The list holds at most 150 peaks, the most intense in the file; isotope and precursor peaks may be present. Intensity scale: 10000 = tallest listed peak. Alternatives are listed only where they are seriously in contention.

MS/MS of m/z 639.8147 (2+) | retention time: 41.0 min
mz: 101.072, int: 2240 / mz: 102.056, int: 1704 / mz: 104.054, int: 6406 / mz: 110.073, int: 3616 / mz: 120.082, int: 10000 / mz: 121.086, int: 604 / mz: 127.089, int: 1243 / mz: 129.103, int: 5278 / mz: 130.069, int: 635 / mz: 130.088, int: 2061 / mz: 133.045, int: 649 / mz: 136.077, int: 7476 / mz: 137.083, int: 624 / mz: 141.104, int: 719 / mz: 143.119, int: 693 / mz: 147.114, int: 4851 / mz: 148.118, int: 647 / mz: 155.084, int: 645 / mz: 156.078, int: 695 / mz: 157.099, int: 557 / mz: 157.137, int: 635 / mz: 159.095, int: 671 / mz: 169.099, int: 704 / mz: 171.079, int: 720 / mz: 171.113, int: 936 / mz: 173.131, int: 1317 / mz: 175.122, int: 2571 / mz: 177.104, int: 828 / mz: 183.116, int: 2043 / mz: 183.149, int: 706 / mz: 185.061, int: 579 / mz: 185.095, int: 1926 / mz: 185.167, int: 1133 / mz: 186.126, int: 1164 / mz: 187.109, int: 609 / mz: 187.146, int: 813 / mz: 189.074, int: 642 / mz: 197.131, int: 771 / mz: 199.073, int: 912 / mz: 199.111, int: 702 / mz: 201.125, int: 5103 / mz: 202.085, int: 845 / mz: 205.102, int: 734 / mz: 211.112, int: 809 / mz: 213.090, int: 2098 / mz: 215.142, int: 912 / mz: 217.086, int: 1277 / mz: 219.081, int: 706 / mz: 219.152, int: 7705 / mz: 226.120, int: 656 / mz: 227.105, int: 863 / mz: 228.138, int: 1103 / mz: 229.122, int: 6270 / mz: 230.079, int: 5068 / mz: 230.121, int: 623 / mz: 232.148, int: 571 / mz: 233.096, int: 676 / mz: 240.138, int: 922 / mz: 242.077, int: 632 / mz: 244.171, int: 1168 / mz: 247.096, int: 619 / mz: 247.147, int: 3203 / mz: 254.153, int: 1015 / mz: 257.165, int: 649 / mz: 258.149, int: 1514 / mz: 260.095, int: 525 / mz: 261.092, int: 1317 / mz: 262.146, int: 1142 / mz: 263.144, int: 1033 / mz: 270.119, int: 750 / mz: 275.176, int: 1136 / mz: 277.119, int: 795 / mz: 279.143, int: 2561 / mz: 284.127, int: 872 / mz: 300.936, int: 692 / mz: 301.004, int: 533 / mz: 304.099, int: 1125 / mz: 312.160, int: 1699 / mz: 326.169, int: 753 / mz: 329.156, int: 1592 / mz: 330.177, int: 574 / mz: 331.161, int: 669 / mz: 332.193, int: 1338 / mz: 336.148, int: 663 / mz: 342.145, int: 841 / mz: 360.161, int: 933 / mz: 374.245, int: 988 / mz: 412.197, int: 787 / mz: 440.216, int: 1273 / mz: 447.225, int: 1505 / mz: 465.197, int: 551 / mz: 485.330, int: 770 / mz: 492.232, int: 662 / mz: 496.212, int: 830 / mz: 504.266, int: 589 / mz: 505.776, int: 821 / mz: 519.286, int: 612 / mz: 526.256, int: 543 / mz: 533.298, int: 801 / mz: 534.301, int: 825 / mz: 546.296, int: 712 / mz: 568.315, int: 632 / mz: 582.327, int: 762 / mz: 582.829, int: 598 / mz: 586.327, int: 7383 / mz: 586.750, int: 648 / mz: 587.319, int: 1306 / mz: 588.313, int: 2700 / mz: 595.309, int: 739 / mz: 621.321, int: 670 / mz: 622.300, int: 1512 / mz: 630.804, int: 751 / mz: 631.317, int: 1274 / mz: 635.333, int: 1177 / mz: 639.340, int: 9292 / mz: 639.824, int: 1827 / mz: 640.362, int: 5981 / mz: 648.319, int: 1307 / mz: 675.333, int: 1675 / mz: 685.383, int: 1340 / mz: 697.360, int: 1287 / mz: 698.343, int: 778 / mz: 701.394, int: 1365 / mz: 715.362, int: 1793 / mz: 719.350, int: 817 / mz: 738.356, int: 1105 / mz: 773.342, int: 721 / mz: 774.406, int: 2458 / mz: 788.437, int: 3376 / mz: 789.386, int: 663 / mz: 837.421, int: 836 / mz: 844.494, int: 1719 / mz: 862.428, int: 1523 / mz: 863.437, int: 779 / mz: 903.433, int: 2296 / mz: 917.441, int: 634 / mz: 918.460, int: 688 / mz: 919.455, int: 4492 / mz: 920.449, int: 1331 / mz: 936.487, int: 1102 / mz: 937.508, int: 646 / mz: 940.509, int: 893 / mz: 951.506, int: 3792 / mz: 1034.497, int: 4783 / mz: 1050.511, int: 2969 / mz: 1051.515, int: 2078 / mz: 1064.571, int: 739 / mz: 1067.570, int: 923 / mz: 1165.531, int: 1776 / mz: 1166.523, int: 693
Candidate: IDMGFEPDVQK [99%]
Formula: C56H87N13O19S
Theoretical neutral mass: 1277.5962 Da
Mass error: +14.6 ppm
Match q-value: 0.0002
Species: Homo sapiens
Peptide ends: one end was not made by the enzyme
Residues whose order the peaks leave open: P7-D8
Annotation:
m/z 120.082: immonium F
m/z 586.327: y5
m/z 104.054: immonium M
m/z 229.122: b2
m/z 129.103: y1-H2O
m/z 201.125: a2
m/z 147.114: y1
m/z 919.455: y8
m/z 1050.511: y9
m/z 101.072: immonium Q
m/z 1051.515: y9 isotope
m/z 130.088: y1-NH3
m/z 715.362: y6
m/z 1165.531: y10
m/z 102.056: immonium E
m/z 312.160: internal PDV
m/z 862.428: y7
m/z 258.149: y2-NH3
m/z 697.360: y6-H2O
m/z 440.216: internal PDVQ
m/z 275.176: y2
m/z 304.099: internal DMG
m/z 374.245: y3
m/z 360.161: b3
m/z 342.145: b3-H2O
m/z 211.112: b2-H2O
m/z 863.437: y7 isotope
m/z 698.343: y6-NH3
m/z 630.804: precursor-H2O²⁺
m/z 257.165: y2-H2O
m/z 148.118: y1 isotope
m/z 568.315: y5-H2O
m/z 121.086: immonium F isotope

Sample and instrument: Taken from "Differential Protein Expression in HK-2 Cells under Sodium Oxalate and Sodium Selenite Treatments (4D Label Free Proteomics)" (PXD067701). The sample comes from Homo sapiens. Human proximal tubular HK-2 cells were exposed to sodium oxalate (with sodium selenite also studied) to investigate oxalate-induced injury and ferroptosis by label-free proteomics. These runs hold untreated HK-2 cells and sodium oxalate-treated cells, three replicates each. Proteins were digested with trypsin. These are HCD spectra acquired on Q Exactive.